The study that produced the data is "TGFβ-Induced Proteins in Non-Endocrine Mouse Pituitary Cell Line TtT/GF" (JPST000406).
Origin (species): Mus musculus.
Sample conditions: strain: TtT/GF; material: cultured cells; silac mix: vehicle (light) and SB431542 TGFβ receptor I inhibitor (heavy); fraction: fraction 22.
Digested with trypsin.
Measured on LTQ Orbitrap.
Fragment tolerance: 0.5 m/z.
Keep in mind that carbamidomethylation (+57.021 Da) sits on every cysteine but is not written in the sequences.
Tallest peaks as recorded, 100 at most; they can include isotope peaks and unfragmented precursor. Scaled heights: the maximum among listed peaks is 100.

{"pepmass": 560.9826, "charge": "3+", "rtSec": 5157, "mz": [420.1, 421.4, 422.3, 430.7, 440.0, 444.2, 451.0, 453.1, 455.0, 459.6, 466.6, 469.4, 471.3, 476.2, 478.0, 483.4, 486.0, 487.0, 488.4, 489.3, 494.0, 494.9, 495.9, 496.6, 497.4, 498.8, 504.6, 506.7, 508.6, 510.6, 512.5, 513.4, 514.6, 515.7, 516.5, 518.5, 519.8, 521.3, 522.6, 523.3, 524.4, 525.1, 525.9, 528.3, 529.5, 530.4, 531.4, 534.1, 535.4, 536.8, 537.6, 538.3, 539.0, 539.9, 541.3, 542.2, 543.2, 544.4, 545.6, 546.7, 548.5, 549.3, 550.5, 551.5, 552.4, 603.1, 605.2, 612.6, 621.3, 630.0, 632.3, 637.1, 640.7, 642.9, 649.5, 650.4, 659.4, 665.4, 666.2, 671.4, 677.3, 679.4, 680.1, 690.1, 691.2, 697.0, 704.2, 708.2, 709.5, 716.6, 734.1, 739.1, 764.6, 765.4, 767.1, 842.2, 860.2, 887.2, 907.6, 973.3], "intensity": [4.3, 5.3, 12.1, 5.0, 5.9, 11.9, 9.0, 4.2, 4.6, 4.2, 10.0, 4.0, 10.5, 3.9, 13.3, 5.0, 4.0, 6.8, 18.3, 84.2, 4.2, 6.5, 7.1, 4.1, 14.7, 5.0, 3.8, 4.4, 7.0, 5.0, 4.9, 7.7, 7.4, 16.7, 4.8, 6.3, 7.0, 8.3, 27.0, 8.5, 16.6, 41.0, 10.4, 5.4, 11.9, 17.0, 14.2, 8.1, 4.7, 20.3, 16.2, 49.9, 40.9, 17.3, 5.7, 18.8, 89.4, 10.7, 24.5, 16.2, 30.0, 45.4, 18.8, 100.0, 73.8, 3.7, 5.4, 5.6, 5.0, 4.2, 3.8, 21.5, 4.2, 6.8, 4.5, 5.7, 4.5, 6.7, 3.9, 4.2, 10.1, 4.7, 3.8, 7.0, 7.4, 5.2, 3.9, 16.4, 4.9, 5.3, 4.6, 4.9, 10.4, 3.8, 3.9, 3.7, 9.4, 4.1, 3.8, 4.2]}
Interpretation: no confident match
Measured neutral mass: 1679.926 Da